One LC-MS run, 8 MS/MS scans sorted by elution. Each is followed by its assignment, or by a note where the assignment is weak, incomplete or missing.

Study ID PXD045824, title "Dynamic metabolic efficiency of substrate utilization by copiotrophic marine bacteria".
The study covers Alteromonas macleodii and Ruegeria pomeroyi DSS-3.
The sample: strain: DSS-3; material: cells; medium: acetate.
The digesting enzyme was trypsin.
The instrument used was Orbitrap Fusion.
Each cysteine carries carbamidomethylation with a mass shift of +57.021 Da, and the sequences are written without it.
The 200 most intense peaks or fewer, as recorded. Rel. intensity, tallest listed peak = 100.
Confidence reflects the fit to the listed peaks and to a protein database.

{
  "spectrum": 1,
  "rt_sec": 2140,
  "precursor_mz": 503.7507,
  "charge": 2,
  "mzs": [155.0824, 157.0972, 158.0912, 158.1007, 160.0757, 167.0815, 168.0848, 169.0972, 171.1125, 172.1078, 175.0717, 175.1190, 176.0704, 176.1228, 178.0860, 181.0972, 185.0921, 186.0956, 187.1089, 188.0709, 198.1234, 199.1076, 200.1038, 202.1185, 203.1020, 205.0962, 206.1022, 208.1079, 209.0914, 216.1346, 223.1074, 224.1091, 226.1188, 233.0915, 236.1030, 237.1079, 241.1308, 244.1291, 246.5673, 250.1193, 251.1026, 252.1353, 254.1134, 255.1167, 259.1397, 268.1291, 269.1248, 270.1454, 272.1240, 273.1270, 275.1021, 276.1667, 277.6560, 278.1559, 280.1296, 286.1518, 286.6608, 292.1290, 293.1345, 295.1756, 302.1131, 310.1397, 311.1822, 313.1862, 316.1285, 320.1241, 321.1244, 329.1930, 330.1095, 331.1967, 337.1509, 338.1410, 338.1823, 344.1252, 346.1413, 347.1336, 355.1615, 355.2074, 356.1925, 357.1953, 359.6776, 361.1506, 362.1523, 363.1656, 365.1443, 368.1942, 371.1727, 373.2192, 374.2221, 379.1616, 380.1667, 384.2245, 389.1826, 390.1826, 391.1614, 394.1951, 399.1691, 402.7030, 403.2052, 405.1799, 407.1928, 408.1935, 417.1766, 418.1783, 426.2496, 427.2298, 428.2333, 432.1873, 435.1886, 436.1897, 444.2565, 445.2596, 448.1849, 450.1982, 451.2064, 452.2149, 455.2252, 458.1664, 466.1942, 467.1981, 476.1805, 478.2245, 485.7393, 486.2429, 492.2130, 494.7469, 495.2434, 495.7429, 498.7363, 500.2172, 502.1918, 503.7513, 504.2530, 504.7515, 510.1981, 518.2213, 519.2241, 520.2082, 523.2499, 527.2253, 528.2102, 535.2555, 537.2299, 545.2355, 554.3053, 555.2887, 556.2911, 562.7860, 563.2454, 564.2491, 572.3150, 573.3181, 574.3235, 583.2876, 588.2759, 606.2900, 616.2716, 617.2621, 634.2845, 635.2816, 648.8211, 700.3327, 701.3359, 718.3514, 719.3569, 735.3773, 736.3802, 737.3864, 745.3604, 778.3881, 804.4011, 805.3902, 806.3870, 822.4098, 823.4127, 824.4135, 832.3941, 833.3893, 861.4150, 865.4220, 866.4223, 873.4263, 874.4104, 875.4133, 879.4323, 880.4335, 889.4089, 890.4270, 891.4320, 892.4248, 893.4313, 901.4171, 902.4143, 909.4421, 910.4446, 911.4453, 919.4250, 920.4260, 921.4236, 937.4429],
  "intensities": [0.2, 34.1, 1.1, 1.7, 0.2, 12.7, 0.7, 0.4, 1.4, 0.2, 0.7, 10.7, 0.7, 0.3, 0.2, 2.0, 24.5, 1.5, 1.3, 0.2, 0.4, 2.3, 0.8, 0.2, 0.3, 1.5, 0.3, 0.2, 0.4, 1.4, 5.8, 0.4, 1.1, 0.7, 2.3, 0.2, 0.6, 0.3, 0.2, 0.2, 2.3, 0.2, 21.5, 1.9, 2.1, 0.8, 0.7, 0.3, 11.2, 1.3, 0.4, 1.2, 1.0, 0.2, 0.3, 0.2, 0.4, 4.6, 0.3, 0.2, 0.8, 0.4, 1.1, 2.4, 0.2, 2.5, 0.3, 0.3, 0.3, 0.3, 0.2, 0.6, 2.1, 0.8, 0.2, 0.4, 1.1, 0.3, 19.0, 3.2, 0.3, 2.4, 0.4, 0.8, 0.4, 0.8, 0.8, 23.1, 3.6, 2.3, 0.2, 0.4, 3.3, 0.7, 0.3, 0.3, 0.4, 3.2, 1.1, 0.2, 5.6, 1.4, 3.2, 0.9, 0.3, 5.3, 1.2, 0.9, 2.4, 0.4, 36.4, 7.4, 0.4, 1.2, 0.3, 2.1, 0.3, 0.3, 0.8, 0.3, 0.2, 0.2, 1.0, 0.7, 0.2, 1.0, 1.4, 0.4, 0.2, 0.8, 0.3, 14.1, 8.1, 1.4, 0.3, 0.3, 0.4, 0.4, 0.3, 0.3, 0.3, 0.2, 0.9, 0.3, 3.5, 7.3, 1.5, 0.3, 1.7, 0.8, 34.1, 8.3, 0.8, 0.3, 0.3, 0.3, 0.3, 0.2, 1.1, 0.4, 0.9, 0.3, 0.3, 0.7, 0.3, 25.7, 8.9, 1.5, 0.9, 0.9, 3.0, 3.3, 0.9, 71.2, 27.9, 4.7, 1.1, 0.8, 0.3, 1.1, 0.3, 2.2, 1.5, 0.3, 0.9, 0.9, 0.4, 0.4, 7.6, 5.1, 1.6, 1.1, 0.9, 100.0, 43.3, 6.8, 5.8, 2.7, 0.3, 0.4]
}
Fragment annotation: no ion series assigned
Top candidate: unassigned

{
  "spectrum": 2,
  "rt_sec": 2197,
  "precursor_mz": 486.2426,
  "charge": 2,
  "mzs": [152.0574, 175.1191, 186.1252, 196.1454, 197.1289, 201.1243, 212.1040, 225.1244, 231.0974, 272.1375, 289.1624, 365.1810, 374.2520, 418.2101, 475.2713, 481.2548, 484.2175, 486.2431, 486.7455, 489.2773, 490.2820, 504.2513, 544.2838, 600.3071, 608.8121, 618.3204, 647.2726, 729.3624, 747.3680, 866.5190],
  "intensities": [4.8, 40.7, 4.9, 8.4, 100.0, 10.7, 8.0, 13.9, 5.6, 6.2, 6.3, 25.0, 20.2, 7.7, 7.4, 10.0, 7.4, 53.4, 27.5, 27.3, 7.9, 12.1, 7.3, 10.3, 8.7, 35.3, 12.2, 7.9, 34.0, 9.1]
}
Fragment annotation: y3 +RAK at 374.2520, y4 +D at 489.2773, y5 +E at 618.3204, y6 +E at 747.3680, b2 +(-17.03)-QI at 225.1244, y2-NH3 at 201.1243, y5-H2O at 600.3071, y6-H2O at 729.3624, y6-H2O^2+ at 365.1810, a2 at 197.1289, p^2+ at 486.2431, int(DR) at 272.1375, p^2+ isotope at 486.7455, y4 isotope at 490.2820
Top candidate: (-17.03)-QIEEDRAK
Certainty: high
PTMs: cyclisation to pyroglutamate on the N-terminus
Taxon: Ruegeria pomeroyi

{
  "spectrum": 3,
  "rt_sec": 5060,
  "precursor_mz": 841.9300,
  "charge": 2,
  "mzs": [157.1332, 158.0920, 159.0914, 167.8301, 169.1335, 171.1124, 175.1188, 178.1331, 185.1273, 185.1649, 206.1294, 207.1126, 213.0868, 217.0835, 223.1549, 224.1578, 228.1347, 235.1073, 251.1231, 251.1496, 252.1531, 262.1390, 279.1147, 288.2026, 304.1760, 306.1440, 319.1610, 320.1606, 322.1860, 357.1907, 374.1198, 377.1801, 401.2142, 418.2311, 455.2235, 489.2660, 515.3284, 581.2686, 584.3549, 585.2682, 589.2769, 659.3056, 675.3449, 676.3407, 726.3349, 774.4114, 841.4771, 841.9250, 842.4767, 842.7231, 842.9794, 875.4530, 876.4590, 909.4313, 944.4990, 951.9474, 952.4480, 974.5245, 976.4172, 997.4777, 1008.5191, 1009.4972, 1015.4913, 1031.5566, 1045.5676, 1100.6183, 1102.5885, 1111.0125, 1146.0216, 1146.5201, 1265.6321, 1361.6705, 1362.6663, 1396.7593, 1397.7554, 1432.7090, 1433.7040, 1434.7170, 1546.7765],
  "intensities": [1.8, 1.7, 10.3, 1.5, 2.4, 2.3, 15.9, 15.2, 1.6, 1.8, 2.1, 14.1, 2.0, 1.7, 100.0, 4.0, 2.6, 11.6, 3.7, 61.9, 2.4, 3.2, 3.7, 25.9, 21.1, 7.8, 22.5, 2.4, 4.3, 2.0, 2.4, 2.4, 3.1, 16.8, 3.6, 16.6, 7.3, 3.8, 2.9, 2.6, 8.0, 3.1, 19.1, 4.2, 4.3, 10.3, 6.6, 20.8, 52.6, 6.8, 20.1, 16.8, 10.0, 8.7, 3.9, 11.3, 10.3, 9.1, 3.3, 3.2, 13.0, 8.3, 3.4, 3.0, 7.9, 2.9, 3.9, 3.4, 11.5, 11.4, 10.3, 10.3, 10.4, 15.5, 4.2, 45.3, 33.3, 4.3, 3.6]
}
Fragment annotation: no ion series assigned
Top candidate: unknown

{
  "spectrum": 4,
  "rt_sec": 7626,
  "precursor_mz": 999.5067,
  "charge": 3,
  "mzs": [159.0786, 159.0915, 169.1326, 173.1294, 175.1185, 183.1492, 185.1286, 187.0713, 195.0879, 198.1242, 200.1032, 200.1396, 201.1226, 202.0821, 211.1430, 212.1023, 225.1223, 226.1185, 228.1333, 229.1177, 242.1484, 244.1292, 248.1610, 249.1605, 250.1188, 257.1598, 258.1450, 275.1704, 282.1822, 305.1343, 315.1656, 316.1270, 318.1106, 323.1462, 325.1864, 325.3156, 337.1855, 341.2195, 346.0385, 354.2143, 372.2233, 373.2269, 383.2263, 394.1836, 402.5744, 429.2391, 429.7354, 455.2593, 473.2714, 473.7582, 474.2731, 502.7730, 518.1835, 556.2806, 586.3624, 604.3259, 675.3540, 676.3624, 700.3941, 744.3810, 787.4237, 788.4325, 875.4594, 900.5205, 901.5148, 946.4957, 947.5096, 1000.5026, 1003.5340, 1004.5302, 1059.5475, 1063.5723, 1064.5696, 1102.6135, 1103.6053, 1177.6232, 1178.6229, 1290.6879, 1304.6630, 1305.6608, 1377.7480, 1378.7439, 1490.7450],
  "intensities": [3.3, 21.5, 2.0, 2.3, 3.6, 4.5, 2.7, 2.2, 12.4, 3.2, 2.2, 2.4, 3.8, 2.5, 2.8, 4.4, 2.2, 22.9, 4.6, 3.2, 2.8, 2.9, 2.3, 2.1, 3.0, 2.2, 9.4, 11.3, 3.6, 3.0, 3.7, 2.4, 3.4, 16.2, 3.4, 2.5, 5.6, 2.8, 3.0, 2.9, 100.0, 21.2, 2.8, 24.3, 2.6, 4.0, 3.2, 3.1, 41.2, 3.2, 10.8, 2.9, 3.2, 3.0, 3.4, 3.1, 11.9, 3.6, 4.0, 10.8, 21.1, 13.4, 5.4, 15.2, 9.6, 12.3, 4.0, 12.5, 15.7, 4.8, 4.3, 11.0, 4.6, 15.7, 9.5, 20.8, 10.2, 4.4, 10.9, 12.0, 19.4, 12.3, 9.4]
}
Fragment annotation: no ion series assigned
Top candidate: unassigned

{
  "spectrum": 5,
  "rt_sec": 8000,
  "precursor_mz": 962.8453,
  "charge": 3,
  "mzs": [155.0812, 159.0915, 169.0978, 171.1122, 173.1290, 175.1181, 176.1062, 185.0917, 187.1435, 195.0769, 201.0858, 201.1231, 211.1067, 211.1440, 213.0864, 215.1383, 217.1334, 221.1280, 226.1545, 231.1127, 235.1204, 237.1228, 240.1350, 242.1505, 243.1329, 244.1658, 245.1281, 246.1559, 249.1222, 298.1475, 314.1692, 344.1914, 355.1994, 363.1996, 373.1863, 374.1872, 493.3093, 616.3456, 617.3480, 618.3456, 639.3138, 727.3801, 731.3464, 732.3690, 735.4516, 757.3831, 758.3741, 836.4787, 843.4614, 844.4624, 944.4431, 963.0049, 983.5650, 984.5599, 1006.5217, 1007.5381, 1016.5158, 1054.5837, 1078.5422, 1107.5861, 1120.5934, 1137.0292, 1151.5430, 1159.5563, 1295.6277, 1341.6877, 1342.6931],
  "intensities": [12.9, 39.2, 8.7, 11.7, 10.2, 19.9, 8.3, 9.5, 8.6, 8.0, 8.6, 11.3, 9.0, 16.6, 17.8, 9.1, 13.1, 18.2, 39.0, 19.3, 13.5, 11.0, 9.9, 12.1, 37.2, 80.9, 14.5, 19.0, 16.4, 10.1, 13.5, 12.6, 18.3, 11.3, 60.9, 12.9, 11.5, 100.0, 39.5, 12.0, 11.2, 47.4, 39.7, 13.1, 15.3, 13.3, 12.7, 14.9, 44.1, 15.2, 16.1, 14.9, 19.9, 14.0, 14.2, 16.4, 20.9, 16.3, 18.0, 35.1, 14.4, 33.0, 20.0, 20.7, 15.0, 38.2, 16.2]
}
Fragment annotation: no ion series assigned
Top candidate: no reliable match

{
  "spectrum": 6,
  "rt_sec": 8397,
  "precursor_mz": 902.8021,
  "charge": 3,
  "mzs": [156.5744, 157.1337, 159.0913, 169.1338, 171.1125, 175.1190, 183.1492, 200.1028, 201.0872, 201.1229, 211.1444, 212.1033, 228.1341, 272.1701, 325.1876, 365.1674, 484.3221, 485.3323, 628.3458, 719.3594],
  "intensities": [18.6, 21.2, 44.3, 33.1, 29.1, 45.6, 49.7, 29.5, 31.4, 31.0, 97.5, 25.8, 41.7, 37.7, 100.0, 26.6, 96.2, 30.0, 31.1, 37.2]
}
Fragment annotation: no ion series assigned
Top candidate: no peptide assigned

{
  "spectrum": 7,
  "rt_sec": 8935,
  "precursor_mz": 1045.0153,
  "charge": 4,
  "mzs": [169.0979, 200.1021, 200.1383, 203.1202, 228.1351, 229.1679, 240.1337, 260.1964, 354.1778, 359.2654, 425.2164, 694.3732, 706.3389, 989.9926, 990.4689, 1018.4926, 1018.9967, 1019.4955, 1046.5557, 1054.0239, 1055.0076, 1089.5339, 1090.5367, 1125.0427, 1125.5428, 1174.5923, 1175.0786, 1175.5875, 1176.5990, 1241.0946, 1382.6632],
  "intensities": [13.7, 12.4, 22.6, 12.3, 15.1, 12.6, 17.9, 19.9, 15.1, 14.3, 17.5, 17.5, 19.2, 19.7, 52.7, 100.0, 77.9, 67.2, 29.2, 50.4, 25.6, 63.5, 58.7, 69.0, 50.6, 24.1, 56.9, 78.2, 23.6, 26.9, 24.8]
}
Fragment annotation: no ion series assigned
Top candidate: no reliable match

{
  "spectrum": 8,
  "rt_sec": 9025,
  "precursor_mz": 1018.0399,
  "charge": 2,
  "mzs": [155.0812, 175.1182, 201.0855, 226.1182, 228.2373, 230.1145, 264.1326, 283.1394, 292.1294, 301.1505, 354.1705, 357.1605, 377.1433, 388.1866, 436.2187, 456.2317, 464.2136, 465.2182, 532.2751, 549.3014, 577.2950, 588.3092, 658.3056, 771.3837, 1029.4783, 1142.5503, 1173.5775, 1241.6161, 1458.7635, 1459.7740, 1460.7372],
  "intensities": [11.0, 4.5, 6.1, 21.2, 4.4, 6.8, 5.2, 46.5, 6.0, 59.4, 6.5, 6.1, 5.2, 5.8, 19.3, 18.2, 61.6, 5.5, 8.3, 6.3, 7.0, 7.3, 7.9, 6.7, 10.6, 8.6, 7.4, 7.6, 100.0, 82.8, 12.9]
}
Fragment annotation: y13 at 1458.7635, b3 +ATQ at 301.1505, b4 +Y at 464.2136, b5 +I at 577.2950, b2-H2O at 155.0812, b3-H2O at 283.1394, a4 at 436.2187, a5 at 549.3014, int(PQ) at 226.1182, int(TQ) at 230.1145, int(QY-CO) at 264.1326, int(QY) at 292.1294, int(PQM) at 357.1605, int(PQMVAM) at 658.3056, b4 isotope at 465.2182, y13 isotope at 1459.7740
Top candidate: ATQYIPQMVAMIEELVAK
Certainty: low